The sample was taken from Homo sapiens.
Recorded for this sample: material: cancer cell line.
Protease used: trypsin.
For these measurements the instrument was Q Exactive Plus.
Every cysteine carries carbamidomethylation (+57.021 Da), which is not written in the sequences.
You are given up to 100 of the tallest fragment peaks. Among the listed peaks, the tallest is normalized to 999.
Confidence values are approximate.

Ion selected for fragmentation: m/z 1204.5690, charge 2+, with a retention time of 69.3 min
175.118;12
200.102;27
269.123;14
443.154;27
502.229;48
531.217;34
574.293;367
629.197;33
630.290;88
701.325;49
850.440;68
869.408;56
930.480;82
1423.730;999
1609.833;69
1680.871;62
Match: AQS[+79.9663]FDVASVPPVAEWAVPQSSR (probable)
Formula: C104H159N28O36P | Explained intensity: 90% | Cleavages seen: 8 of 21 | Taxon: Homo sapiens | Measured neutral mass: 2407.123 Da
Fragment ions: 175.118 y1 | 200.102 b2 | 269.123 b3-H3PO4 | 531.217 b5-H3PO4 | 574.293 y5 | 629.197 b5 | 630.290 b6-H3PO4 | 701.325 b7-H3PO4 | 930.480 y8 | 1423.730 y13 | 1609.833 y15 | 1680.871 y16